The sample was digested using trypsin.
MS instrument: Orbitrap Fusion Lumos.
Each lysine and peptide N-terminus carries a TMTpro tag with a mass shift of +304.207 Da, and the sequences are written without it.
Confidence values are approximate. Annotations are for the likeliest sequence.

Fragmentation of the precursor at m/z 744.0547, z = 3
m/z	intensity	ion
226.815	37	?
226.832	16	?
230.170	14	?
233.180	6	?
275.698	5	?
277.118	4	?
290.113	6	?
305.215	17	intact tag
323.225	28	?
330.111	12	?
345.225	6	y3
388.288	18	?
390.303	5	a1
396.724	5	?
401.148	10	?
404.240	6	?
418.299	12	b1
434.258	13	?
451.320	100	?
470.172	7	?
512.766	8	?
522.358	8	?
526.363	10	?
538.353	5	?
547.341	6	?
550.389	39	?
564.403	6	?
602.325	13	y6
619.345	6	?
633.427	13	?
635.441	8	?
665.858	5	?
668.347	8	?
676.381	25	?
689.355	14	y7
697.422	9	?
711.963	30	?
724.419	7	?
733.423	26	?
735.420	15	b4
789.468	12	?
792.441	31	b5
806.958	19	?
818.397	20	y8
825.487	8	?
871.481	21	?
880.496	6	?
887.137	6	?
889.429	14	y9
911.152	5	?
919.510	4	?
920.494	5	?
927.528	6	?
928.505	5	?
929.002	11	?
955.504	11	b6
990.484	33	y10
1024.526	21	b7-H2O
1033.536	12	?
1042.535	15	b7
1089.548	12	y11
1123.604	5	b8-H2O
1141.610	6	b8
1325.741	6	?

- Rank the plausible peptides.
  LTSEGYSVVTAESGAEGLR
ID confidence: 99%

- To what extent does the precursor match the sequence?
  A theoretical m/z of 744.0556 puts the error at -1.2 ppm.

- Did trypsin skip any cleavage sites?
  None present.

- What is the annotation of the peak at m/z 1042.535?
  The signal at m/z 1042.535 corresponds to b7, namely the first 7 residues (LTSEGYS), charge 1+.

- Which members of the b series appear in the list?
  b1, b4, b5, b6, b7 and b8.